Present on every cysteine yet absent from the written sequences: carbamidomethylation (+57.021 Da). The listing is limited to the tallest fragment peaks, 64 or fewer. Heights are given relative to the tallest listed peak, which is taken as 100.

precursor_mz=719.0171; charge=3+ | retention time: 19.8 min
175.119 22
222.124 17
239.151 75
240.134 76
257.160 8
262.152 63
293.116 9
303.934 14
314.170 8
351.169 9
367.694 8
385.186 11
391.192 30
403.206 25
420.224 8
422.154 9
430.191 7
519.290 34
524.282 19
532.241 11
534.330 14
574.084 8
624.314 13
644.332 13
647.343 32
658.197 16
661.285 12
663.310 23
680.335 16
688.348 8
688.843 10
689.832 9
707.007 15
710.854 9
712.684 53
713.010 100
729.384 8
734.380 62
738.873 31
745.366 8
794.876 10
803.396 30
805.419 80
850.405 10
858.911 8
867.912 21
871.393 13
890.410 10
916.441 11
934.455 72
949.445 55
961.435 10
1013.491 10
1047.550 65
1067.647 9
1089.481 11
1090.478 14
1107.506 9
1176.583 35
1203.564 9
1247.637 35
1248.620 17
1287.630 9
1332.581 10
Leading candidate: QKYEETQAELEASQKESR at M+1 - 0.90
PTMs: none | Formula: C89H144N26O36 | Theoretical neutral mass: 2153.0237 Da | Matched intensity: 82% | Backbone bonds with an ion: 17 of 17 | Residues the ladder does not order: none
Assignments: 175.12 y1, 239.15 b2-H2O, 240.13 b2-NH3, 257.16 b2, 262.15 y2, 293.12 internal-YE, 314.17 internal-AEL, 367.69 y6^2, 391.19 y3, 403.21 y7^2, 420.22 b3, 422.15 internal-YEE, 430.19 internal-ETQA, 519.29 y4, 524.28 y9^2, 532.24 b4-NH3, 624.31 y11^2, 647.34 y5, 661.29 b5-NH3, 688.35 y12^2, 712.68 parent-H2O^3, 713.01 parent-NH3^3, 734.38 y6, 738.87 y13^2, 794.88 y14-NH3^2, 803.40 y14^2, 805.42 y7, 858.91 y15-H2O^2, 867.91 y15^2, 916.44 y8-H2O, 934.46 y8, 949.45 y16^2, 961.44 b8-NH3, 1013.49 y17^2, 1047.55 y9, 1089.48 b9-H2O, 1090.48 b9-NH3, 1107.51 b9, 1176.58 y10, 1203.56 b10-NH3, 1247.64 y11, 1332.58 b11-NH3

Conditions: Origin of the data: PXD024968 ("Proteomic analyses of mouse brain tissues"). Derived from Mus musculus. Proteins were subjected to digestion with trypsin. Instrument and fragmentation method: Q Exactive HF, HCD.